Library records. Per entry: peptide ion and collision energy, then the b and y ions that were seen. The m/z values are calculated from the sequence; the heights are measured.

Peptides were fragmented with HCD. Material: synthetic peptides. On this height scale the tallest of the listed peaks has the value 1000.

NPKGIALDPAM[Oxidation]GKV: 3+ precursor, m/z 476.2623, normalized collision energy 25
118.086, 28 <y1> | 212.103, 14 <b2> | 246.181, 6 <y2> | 261.141, 4 <y5++> | 291.174, 38 <b6++>
303.203, 31 <y3> | 309.668, 1000 <y6++> | 340.198, 31 <b3> | 347.716, 37 <b7++> | 367.181, 175 <y7++>
397.219, 37 <b4> | 405.229, 224 <b8++> | 423.723, 10 <y8++> | 450.238, 86 <y4> | 453.756, 21 <b9++>
489.274, 6 <b10++> | 510.303, 98 <b5> | 521.275, 106 <y5> | 581.341, 489 <b6> | 608.342, 5 <y12++>
618.328, 784 <y6> | 656.868, 12 <y13++> | 694.425, 143 <b7> | 733.355, 163 <y7> | 809.452, 225 <b8>
846.439, 14 <y8> | 977.541, 3 <b10>

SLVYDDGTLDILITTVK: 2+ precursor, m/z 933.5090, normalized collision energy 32
147.113, 80 <y1> | 201.123, 1000 <b2> | 246.181, 61 <y2> | 300.192, 389 <b3> | 347.229, 98 <y3>
448.277, 319 <y4> | 561.361, 166 <y5> | 578.282, 26 <b5> | 674.445, 151 <y6> | 787.529, 110 <y7>
902.556, 217 <y8> | 1015.640, 254 <y9> | 1116.688, 103 <y10> | 1173.709, 214 <y11> | 1288.736, 249 <y12>
1403.763, 386 <y13> | 1566.826, 342 <y14> | 1665.895, 48 <y15>

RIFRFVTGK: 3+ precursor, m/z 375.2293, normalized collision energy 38
147.113, 255 <y1> | 204.134, 129 <y2> | 270.192, 196 <b2> | 287.185, 1000 <b4++> | 305.182, 102 <y3>
360.719, 166 <b5++> | 410.253, 56 <b6++> | 417.261, 225 <b3> | 460.777, 40 <b7++> | 489.288, 54 <b8++>
720.430, 37 <b5>

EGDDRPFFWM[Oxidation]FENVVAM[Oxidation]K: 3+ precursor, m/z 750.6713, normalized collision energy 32
147.113, 469 <y1> | 187.071, 143 <b2> | 294.148, 427 <y2> | 365.185, 1000 <y3> | 464.254, 624 <y4>
482.712, 95 <b8++> | 550.759, 98 <y9++> | 563.322, 200 <y5> | 573.226, 141 <b5> | 575.751, 238 <b9++>
649.269, 434 <b10++> | 677.365, 645 <y6> | 787.324, 95 <b12++> | 806.408, 580 <y7> | 817.348, 373 <b7>
953.476, 938 <y8> | 964.416, 964 <b8> | 974.958, 114 <y15++> | 1100.511, 343 <y9> | 1150.495, 727 <b9>
1297.531, 199 <b10>

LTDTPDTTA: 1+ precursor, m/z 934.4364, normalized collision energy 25
191.103, 3 <y2> | 215.139, 19 <b2> | 292.150, 24 <y3> | 330.166, 18 <b3> | 407.177, 6 <y4>
431.214, 123 <b4> | 504.230, 1000 <y5> | 528.266, 35 <b5> | 605.278, 106 <y6> | 643.293, 83 <b6>
720.305, 30 <y7> | 744.341, 156 <b7> | 821.352, 17 <y8> | 845.389, 156 <b8>